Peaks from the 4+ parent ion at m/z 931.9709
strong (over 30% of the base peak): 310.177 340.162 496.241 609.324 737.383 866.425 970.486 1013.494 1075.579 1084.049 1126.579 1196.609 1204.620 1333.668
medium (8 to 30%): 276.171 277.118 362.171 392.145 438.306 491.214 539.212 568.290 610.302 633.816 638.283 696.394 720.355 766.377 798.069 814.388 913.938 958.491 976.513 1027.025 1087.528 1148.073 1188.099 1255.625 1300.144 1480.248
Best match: unknown

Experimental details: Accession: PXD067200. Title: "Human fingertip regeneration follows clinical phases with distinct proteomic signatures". Biological source: Homo sapiens. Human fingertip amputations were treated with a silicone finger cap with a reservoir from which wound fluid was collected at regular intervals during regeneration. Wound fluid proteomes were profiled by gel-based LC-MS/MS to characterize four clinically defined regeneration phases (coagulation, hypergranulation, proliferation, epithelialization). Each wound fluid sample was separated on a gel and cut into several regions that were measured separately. Sample conditions: material: wound fluid; clinical group: fingertip amputation wound; treatment: silicone finger cap. Proteolysis: trypsin. Instrument of acquisition: Q Exactive HF.